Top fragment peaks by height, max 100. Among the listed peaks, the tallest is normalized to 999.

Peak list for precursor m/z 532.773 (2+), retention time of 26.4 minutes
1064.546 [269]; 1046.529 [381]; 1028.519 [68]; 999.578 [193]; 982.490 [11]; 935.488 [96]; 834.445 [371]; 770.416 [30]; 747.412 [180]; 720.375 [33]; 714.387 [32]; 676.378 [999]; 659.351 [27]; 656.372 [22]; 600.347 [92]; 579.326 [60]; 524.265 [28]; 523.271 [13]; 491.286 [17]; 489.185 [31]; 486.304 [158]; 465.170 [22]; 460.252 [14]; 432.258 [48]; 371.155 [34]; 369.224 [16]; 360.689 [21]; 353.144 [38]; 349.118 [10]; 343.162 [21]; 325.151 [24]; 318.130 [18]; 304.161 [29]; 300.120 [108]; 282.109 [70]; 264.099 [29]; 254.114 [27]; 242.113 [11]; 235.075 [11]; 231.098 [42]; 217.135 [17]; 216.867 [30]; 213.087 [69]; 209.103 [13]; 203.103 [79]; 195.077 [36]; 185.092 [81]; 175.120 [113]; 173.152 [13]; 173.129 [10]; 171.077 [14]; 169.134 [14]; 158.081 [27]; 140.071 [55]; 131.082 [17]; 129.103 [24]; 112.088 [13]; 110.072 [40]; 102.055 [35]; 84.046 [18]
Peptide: ETSAPFKER (prob. 99%)
PTMs: none | Chemical formula: C46H73N13O16 | Calculated mass: 1063.5298 Da | Protein match: Bifunctional glutamate/proline--tRNA ligase (EPRS1, P07814) | Species: Homo sapiens | Order taken from the database: none
Explained peaks: {"175.120": "y1", "304.161": "y2", "432.258": "y3", "579.326": "y4", "676.378": "y5", "747.412": "y6", "834.445": "y7", "935.488": "y8", "231.098": "b2", "318.130": "b3", "659.351": "y5-NH3", "213.087": "b2-H2O", "300.120": "b3-H2O", "371.155": "b4-H2O", "102.055": "a1", "203.103": "a2", "524.265": "p-NH3++", "84.046": "E-H2O immonium", "112.088": "R-NH3 immonium"}

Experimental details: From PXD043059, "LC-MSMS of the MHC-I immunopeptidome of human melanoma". Species: Homo sapiens. Sample details: extract: MHC class I immunoprecipitated peptides. Digestion enzyme: none used. Recorded on orbitrap.